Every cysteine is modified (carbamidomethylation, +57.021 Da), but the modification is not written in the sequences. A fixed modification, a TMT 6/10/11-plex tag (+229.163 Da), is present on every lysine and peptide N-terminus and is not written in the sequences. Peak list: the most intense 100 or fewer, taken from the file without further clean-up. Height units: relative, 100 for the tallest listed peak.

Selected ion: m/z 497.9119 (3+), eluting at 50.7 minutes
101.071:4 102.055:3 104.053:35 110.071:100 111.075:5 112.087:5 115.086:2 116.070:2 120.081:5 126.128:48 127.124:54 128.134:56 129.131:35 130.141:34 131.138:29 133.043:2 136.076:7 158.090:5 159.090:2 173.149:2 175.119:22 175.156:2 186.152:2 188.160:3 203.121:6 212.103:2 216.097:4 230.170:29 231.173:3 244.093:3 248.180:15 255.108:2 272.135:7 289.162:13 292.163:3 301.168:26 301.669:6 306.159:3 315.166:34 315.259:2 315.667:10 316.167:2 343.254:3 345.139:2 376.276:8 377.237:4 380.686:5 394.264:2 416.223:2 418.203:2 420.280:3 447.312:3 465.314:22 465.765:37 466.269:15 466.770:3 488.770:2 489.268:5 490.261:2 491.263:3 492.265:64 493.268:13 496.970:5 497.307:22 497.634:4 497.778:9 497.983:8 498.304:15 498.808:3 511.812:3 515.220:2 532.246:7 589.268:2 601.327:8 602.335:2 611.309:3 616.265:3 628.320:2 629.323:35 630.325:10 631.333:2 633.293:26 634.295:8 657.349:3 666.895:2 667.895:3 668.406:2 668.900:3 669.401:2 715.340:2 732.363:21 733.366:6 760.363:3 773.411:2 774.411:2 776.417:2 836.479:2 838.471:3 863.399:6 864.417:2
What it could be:
- FDHMVTNENR | 0.99
Fragment annotation:
* 110.071 = imm(H)
* 492.265 = b2
* 128.134 = tag reporter
* 127.124 = tag reporter
* 126.128 = tag reporter
* 129.131 = tag reporter
* 104.053 = imm(M)
* 629.323 = b3
* 315.166 = b3++
* 130.141 = tag reporter
* 131.138 = tag reporter
* 230.170 = intact tag
* 633.293 = y5
* 175.119 = y1
* 732.363 = y6
* 493.268 = b2 iso1
* 289.162 = y2
* 315.667 = b3++ iso1
* 630.325 = b3 iso1
* 601.327 = a3
* 634.295 = y5 iso1
* 272.135 = y2-NH3
* 532.246 = y4
* 863.399 = y7
* 733.366 = y6 iso1
* 380.686 = b4++
* 120.081 = imm(F)
* 158.090 = y1-NH3
* 112.087 = imm(R-NH3)
* 111.075 = imm(H) iso1
* 377.237 = b1
* 216.097 = int. TN
* 611.309 = b3-H2O
* 306.159 = b3-H2O++
* 231.173 = intact tag iso1
* 760.363 = b4
* 616.265 = y5-NH3
* 102.055 = imm(E)
* 244.093 = int. NE
* 602.335 = a3 iso1
* 715.340 = y6-NH3
* 316.167 = b3++ iso2
* 418.203 = y3
* 515.220 = y4-NH3
* 631.333 = b3 iso2
* 345.139 = int. TNE

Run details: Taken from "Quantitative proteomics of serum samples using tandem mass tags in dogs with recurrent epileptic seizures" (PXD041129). This sample is of Canis lupus origin. Sample details: material: serum. Digestion was done with trypsin. Mass spectrometer: Q Exactive.